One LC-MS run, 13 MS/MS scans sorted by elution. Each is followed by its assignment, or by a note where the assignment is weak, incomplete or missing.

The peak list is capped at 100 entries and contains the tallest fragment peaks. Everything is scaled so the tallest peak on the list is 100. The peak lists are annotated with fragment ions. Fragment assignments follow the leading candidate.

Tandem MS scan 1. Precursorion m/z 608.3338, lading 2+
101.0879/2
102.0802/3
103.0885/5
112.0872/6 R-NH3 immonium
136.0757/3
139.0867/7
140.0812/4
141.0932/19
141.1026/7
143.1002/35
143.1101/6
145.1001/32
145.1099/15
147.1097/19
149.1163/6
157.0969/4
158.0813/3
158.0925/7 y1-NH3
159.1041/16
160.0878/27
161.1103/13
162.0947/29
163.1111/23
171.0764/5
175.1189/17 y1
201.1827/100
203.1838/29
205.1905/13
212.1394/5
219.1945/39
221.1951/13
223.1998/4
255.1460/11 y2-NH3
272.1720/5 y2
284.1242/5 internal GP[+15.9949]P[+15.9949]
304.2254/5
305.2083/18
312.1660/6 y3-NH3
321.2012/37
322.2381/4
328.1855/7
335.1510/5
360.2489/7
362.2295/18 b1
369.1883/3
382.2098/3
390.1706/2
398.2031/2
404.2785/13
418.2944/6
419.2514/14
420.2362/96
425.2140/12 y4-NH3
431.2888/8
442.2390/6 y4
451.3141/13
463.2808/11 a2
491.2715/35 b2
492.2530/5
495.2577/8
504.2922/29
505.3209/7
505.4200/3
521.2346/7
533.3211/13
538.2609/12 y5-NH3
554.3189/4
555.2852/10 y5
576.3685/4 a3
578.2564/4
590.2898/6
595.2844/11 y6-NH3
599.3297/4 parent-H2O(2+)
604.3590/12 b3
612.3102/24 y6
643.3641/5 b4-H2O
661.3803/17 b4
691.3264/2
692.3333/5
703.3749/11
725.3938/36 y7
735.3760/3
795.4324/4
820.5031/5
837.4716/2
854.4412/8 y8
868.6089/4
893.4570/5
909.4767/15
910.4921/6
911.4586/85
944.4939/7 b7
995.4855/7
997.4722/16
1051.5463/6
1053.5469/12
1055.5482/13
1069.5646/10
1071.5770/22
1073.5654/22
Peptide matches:
#1 [+304.2054]-GEIGP[+15.9949]P[+15.9949]GPR (75%)
#2 something unlisted (25%)

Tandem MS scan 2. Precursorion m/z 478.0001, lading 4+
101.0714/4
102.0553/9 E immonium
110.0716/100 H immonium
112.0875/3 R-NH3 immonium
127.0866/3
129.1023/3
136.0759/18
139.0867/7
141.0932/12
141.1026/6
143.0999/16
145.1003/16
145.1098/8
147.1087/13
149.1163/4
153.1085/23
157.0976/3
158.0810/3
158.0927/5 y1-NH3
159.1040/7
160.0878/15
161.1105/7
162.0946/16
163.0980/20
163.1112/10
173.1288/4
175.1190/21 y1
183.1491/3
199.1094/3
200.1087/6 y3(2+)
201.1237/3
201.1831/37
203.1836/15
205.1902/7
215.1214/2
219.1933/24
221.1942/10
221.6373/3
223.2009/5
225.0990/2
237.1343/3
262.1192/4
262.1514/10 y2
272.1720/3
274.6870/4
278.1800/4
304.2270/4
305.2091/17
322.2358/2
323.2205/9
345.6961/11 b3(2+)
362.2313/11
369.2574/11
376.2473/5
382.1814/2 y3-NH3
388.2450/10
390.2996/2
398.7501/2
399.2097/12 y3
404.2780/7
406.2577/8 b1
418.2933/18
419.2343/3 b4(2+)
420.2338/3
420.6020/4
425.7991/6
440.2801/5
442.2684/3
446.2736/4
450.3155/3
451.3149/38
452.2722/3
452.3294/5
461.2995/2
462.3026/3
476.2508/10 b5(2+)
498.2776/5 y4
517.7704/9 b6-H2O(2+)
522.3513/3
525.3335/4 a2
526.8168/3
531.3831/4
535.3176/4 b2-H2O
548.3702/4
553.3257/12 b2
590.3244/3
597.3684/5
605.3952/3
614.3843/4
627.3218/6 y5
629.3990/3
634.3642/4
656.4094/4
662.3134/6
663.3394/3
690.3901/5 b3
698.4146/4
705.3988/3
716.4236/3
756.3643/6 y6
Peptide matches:
#1 [+304.2054]-TFHFNTVEEVHSR isolated at M+2 (99%)
Mods: an iTRAQ 8-plex tag on the N-terminus
Formula: C78[13C]7H127N24[15N]O25
Bonds covered: 11 of 12

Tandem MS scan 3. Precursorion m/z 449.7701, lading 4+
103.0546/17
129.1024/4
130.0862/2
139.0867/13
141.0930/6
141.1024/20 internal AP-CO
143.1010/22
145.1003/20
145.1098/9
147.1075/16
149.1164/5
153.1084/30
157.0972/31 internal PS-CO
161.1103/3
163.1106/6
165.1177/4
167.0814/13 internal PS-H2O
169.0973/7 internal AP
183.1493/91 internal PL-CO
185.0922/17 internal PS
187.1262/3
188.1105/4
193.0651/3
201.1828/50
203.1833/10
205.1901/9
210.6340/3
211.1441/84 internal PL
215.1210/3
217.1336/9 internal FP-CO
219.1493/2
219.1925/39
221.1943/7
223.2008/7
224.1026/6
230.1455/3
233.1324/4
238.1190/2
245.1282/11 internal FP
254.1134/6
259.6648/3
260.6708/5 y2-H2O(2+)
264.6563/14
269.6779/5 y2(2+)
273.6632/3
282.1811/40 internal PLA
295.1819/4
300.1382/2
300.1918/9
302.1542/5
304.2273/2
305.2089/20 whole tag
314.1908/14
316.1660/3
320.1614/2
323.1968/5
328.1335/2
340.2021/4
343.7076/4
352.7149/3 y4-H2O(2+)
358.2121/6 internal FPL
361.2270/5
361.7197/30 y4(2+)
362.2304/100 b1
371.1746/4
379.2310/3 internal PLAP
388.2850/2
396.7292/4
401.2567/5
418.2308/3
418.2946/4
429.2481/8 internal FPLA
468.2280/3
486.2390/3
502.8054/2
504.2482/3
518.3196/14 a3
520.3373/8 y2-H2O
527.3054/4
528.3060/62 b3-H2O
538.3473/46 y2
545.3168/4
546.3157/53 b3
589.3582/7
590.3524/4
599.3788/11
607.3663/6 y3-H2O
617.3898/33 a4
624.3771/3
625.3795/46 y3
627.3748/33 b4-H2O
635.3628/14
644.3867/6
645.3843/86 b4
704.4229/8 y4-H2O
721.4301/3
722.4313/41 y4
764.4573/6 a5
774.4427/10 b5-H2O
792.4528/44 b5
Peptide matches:
#1 [+304.2054]-GPSVFPLAPSSK[+304.2054] isolated at M+1 (99%)
Mods: an iTRAQ 8-plex tag on the N-terminus and an iTRAQ 8-plex tag on K12
Formula: C69[13C]14H135N19[15N]2O22
Bonds covered: 7 of 11

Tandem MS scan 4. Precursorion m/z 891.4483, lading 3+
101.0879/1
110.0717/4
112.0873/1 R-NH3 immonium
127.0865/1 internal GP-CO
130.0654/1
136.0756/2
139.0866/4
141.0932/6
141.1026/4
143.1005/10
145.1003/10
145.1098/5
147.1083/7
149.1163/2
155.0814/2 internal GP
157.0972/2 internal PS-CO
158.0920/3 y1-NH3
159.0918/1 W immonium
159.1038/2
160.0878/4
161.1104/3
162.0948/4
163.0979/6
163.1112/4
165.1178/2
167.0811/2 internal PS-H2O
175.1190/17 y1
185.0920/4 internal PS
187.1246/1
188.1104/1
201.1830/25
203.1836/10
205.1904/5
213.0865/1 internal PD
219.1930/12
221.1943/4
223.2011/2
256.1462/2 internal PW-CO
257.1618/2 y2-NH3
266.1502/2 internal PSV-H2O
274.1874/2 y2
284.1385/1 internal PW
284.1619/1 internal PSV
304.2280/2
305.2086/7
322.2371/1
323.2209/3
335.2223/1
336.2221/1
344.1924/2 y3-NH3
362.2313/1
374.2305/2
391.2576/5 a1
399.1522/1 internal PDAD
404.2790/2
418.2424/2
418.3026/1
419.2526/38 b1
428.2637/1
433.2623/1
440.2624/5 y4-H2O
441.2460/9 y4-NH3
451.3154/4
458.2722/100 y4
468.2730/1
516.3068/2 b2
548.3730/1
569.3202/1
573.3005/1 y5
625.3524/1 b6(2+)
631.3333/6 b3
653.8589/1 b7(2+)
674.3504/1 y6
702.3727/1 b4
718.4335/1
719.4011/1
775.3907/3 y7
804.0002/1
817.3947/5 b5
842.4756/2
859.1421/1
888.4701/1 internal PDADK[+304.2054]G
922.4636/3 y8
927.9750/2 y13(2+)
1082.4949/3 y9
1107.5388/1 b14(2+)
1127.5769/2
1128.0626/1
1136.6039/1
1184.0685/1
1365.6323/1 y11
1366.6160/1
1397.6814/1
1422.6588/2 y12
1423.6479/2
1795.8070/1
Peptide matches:
#1 [+304.2054]-NPDADK[+304.2054]GPWC[+57.0215]FTTDPSVR isolated at M+1 (99%)
Mods: an iTRAQ 8-plex tag on the N-terminus, an iTRAQ 8-plex tag on K6 and carbamidomethylation on C10
Formula: C103[13C]14H179N31[15N]2O36S
Bonds covered: 15 of 17

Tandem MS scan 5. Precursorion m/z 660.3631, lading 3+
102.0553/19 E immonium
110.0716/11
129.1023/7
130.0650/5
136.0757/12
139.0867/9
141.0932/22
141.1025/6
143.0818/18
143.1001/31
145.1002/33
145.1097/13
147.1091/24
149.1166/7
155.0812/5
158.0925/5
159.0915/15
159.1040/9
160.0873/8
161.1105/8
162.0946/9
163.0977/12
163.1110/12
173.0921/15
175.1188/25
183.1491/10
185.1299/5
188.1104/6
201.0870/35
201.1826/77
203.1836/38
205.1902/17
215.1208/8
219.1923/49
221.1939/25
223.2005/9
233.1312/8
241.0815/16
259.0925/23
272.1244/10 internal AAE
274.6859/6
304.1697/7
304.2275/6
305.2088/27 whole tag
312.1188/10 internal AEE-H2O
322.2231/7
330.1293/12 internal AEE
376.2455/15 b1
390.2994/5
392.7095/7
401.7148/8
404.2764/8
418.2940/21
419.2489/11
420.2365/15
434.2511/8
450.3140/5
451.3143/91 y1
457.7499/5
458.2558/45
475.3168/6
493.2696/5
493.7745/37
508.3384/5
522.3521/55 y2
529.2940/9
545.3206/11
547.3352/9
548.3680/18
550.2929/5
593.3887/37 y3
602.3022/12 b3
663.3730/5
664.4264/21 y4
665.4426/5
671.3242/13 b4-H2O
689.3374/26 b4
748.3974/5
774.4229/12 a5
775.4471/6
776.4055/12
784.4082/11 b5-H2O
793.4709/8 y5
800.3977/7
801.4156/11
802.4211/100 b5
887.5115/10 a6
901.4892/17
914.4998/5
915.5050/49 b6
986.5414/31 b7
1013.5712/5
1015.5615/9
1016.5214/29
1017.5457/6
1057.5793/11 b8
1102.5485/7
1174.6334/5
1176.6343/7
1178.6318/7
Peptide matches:
#1 [+304.2054]-AED[-18.0106]SLLAAEEAAAK[+304.2054] (45%)
#2 [+304.2054]-AE[-18.0106]DSLLAAEEAAAK[+304.2054] (40%)

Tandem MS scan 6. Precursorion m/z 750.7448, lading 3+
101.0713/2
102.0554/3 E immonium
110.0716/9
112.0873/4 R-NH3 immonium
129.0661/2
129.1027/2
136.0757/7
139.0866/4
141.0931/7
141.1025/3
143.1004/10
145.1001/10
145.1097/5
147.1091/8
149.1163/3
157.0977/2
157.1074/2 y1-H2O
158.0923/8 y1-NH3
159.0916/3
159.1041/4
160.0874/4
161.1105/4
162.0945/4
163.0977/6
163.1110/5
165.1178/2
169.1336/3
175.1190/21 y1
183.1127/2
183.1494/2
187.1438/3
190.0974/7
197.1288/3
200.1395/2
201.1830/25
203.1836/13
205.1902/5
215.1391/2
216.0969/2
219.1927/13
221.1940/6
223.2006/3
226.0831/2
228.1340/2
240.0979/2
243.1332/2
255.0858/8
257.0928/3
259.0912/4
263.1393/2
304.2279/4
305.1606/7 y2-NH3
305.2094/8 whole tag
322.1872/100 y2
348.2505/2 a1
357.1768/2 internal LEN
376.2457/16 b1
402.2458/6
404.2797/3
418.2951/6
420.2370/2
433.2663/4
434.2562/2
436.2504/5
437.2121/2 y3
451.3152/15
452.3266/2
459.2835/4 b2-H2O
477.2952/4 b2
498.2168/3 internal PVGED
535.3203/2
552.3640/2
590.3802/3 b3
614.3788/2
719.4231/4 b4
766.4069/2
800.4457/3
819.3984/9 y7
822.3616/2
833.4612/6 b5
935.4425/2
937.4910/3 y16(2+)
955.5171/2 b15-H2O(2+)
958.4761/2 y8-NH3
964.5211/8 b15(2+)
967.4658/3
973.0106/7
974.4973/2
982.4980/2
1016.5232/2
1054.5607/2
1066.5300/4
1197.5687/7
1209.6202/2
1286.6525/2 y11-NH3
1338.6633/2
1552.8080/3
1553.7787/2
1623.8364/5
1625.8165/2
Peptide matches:
#1 [+304.2054]-ATLENITNLRPVGEDFR isolated at M+1 (99%)
Mods: an iTRAQ 8-plex tag on the N-terminus
Formula: C91[13C]7H161N28[15N]O31
Bonds covered: 9 of 16

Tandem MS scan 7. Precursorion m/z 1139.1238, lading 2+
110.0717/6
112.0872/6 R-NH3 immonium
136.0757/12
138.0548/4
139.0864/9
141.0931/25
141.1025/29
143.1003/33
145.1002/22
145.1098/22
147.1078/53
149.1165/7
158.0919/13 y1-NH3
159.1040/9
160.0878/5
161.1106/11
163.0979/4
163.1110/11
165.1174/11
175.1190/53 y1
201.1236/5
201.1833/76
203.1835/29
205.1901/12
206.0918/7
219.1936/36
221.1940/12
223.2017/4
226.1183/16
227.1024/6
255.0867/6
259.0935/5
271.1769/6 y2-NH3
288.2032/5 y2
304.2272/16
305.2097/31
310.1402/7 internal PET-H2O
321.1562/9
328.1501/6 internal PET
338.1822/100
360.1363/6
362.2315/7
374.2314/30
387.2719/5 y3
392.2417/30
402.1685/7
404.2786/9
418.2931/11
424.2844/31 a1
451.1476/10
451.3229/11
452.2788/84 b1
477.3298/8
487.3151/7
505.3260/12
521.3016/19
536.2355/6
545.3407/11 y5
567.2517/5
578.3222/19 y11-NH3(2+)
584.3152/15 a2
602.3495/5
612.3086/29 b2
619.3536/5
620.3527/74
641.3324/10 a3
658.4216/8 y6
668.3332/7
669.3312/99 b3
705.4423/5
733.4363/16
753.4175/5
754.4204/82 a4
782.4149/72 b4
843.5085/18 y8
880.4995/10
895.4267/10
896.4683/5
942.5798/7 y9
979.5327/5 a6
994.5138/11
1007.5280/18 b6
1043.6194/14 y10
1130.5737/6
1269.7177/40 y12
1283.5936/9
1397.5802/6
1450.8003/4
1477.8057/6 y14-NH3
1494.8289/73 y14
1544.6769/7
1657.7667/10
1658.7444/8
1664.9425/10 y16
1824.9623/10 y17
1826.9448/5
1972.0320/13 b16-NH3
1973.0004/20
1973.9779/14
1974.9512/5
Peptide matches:
#1 [+304.2054]-FC[+57.0215]GLPQPETVGQLGTVLR isolated at M+1 (99%)
Mods: an iTRAQ 8-plex tag on the N-terminus and carbamidomethylation on C2
Formula: C94[13C]7H166N27[15N]O29S
Bonds covered: 13 of 17

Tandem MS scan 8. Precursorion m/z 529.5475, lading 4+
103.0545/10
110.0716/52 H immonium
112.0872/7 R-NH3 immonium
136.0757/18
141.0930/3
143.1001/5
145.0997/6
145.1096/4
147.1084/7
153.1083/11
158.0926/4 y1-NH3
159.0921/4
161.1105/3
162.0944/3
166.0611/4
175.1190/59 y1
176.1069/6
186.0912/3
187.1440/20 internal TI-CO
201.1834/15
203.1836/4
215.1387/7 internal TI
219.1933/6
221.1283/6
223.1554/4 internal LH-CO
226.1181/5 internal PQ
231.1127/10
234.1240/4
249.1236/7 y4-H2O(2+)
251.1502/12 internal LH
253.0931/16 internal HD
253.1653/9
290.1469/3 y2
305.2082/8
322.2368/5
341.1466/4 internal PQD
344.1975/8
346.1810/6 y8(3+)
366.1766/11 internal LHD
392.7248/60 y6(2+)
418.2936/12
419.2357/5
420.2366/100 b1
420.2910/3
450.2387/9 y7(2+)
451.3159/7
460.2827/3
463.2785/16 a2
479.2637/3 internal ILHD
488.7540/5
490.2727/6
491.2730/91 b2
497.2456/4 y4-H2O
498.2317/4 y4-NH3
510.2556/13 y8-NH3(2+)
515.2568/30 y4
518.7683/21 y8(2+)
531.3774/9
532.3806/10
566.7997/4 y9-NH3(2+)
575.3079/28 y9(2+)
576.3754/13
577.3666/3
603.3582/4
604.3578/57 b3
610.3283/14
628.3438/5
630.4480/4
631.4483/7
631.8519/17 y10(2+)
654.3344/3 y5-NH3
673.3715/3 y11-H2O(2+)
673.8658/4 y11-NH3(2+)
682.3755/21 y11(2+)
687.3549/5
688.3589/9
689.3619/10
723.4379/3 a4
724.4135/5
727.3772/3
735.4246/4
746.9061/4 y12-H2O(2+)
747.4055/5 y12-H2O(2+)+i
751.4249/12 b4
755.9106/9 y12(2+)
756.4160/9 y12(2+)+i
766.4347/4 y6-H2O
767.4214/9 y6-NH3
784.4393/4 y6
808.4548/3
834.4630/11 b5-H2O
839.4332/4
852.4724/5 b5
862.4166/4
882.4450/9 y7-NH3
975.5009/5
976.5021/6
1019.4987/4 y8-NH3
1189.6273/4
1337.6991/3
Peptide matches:
#1 [+304.2054]-DALFTILHDLRPQDR isolated at M+1 (99%)
Mods: an iTRAQ 8-plex tag on the N-terminus
Formula: C87[13C]7H152N27[15N]O27
Bonds covered: 12 of 14

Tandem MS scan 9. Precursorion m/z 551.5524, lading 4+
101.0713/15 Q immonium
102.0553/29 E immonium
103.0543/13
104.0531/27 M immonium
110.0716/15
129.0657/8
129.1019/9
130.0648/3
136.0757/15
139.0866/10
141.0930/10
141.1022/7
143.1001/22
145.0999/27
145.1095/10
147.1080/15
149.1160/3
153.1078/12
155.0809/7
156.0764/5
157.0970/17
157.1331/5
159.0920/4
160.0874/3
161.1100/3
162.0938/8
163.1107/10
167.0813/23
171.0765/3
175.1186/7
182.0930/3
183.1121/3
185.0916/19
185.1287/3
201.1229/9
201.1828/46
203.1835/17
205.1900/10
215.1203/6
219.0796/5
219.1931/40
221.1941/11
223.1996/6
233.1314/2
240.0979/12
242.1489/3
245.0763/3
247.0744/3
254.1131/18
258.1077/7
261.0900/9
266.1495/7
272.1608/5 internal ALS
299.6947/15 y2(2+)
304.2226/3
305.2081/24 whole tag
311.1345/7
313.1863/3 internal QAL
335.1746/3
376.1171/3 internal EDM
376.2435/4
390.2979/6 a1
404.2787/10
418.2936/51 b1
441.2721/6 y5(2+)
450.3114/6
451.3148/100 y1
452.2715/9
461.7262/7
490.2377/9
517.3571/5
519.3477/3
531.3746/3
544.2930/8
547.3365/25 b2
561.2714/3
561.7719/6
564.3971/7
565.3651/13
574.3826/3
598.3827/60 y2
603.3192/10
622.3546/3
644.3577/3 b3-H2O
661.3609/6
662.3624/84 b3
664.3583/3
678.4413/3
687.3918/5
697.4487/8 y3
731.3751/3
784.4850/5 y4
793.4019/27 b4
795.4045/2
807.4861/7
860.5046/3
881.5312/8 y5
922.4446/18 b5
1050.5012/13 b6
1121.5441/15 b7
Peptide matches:
#1 [+304.2054]-LEDMEQALSPSVFK[+304.2054] isolated at M+1 (99%)
Mods: an iTRAQ 8-plex tag on the N-terminus and an iTRAQ 8-plex tag on K14
Formula: C84[13C]14H160N22[15N]2O30S
Bonds covered: 12 of 13

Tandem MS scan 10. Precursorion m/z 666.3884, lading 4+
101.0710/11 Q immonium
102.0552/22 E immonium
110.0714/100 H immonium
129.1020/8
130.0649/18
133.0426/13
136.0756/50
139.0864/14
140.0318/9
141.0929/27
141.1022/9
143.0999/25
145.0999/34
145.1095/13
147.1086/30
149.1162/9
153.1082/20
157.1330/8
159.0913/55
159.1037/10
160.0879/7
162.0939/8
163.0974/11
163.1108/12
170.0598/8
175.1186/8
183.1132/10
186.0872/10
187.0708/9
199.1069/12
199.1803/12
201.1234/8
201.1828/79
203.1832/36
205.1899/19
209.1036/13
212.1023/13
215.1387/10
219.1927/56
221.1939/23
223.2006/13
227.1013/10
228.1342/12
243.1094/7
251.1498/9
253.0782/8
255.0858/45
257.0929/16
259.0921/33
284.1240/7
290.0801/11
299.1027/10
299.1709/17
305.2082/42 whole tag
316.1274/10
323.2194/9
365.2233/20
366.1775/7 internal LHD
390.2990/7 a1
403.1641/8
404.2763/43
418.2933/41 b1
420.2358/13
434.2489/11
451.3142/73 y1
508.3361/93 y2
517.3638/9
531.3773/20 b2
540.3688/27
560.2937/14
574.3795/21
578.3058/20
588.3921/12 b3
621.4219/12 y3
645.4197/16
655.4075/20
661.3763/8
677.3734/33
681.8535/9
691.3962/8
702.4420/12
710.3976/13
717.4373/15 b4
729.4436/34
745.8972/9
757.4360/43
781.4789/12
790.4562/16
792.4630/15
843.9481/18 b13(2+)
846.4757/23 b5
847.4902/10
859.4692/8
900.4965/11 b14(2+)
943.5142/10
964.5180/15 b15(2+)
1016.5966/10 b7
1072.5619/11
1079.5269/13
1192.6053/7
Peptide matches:
#1 [+304.2054]-ILGEELGFASLHDLQLLGK[+304.2054] isolated at M+1 (98%)
Mods: an iTRAQ 8-plex tag on the N-terminus and an iTRAQ 8-plex tag on K19
Formula: C108[13C]14H201N29[15N]2O34
Bonds covered: 12 of 18

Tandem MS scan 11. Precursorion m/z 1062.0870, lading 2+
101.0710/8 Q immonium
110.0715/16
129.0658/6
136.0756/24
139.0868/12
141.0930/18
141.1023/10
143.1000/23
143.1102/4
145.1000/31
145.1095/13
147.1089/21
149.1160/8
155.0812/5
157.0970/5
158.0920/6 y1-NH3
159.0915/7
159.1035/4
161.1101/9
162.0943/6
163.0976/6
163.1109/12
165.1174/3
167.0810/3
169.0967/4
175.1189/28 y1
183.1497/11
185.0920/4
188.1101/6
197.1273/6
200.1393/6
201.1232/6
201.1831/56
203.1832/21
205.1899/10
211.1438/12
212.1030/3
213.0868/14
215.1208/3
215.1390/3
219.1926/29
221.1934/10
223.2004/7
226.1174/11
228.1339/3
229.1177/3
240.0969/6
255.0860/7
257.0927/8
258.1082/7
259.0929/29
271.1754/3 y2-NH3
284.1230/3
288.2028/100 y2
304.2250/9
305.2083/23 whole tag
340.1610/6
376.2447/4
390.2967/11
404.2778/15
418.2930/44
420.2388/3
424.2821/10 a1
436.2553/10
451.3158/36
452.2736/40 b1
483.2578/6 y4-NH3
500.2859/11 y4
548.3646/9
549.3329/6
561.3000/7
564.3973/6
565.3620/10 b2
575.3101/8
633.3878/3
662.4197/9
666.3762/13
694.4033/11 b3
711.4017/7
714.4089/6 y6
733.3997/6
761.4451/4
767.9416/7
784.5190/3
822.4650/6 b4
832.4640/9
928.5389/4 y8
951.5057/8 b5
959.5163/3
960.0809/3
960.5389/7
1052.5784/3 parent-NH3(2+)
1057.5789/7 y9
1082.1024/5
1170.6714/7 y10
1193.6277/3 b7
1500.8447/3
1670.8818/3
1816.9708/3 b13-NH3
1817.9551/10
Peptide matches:
#1 [+304.2054]-FLEQELETITIPDLR isolated at M+2 (99%)
Mods: an iTRAQ 8-plex tag on the N-terminus
Formula: C89[13C]7H157N22[15N]O30
Bonds covered: 11 of 14

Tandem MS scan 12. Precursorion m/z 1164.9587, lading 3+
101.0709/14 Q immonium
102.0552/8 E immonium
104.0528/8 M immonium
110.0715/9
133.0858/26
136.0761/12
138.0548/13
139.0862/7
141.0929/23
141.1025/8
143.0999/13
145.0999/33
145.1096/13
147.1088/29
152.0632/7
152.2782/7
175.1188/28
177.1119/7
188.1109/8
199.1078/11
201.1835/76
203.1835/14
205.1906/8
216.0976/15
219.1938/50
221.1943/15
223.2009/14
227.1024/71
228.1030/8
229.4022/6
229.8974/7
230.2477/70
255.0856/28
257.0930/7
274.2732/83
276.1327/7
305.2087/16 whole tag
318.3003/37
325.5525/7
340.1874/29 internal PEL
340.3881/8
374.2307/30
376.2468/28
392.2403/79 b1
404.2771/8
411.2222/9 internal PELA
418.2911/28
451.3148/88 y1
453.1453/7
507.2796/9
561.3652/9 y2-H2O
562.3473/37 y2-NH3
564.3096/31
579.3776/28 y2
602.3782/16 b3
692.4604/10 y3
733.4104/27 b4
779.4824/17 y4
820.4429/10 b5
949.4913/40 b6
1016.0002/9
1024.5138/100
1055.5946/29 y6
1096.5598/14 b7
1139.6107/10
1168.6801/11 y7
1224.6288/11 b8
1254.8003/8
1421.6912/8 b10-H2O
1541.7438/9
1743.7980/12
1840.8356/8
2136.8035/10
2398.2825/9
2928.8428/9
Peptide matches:
#1 [+304.2054]-SPLMSEFQSQISSNPELAAIFESIQK[+304.2054] isolated at M+3 (95%)
#2 [+304.2054]-SPLMSEFQSQISSN[+0.9840]PELAAIFESIQK[+304.2054] isolated at M+2 (5%)
Mods: an iTRAQ 8-plex tag on the N-terminus and an iTRAQ 8-plex tag on K26
Formula: C141[13C]14H249N37[15N]2O49S
Bonds covered: 13 of 25

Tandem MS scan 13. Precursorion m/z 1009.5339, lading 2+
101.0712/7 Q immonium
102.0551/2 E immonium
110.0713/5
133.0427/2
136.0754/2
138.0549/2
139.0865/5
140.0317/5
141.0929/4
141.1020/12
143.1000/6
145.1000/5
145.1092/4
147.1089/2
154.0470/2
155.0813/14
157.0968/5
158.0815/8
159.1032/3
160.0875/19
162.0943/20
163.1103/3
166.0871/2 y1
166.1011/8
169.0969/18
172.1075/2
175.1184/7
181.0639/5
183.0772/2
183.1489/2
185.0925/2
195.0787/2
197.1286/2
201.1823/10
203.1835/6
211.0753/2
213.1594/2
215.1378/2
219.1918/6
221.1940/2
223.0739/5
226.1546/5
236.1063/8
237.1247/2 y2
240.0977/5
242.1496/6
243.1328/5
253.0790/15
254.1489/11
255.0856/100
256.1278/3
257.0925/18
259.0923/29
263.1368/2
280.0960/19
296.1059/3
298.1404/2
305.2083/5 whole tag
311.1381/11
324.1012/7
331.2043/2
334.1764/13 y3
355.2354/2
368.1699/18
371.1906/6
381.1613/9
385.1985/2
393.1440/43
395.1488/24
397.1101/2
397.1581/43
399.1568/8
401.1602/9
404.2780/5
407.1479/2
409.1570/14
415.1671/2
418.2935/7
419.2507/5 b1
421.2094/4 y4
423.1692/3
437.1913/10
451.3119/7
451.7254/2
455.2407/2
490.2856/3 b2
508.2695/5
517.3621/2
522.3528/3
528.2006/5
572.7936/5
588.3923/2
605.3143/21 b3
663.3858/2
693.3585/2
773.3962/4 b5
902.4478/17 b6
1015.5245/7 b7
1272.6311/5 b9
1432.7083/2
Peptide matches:
#1 [+304.2054]-NADPAELEQIVLSPAF (90%)
Mods: an iTRAQ 8-plex tag on the N-terminus
Formula: C84[13C]7H144N21[15N]O29
Bonds covered: 11 of 15

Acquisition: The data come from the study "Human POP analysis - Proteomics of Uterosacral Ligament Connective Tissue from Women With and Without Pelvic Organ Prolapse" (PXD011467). Source species: Homo sapiens. The sample: material: uterosacral ligament connective tissue. Protein digestion was performed with trypsin. Acquired on Q Exactive.